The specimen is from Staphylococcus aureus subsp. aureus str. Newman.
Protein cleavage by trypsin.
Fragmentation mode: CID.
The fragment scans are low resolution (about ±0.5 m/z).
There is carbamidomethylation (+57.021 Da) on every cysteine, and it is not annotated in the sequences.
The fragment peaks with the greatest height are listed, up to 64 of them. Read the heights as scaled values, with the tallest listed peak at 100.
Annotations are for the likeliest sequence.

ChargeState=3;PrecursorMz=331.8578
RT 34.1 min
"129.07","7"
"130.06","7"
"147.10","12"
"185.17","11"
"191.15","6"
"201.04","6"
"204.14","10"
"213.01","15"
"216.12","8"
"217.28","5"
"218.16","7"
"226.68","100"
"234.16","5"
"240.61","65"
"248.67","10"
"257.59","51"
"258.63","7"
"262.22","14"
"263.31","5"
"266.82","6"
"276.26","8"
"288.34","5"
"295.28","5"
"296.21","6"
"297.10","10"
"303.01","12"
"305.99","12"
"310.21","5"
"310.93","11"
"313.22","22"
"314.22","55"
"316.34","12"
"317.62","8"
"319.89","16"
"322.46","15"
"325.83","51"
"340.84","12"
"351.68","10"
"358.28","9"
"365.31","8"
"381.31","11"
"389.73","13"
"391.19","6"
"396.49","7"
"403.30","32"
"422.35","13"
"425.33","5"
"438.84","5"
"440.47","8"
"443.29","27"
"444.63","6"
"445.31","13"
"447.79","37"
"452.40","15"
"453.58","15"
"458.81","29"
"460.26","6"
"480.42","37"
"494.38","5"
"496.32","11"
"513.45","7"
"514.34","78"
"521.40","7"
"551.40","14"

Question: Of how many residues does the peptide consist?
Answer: 8 residues long.

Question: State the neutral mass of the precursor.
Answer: Neutral mass: 992.552 Da; formula: (m/z − 1.00728) × 3.

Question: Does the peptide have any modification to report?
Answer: Yes. Reportable: a heavy SILAC label on R6 and a heavy SILAC label on R8.

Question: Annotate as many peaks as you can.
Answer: 185.17 [y1] | 257.59 [b5^2+] | 296.21 [y2-18] | 314.22 [y2] | 319.89 [y5^2+] | 325.83 [p-18^3+] | 340.84 [b6^2+] | 480.42 [y3] | 514.34 [b5]

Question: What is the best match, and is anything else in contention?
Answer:
#1 IIEGTR(+10.01)ER(+10.01): 85%

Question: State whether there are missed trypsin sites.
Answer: Zero.

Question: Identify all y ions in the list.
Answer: y1, y2, y3 and y5.

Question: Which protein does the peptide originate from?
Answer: Large ribosomal subunit protein bL19 (rplS, A6QGE1), residues 34 to 41.